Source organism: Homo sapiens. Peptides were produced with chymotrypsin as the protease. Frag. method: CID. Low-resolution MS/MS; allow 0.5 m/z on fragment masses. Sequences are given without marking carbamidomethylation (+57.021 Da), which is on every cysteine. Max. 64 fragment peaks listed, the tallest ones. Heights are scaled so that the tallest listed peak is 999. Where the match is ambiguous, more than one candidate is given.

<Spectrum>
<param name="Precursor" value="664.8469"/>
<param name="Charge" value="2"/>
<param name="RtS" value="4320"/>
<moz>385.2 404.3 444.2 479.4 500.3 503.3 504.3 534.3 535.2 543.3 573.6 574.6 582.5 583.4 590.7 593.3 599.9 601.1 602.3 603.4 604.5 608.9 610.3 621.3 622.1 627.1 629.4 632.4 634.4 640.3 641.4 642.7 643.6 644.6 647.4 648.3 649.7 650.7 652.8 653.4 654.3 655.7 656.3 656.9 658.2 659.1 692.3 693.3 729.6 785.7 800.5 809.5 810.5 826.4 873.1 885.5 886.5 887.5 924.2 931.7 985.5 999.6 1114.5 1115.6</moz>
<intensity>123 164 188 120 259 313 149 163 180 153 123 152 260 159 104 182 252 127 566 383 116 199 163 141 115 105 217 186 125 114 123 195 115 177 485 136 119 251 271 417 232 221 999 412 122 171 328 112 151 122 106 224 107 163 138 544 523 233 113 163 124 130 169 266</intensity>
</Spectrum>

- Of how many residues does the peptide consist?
  It contains 12 residues.

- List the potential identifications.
  1) LTDNPSVVVTHF (prob. 99%)

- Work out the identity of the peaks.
  prec-H2O++: 656.3
y5: 602.3
y8: 885.5
y4: 503.3
y9++: 500.3
b8-NH3: 809.5
b4: 444.2
y10: 1114.5
y3: 404.3
b6-H2O: 610.3
b8: 826.4
y9: 999.6
b8-NH3 isotope: 810.5

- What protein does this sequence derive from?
  FRAS1-related extracellular matrix protein 2 (FREM2, Q5SZK8), residues 763 to 774.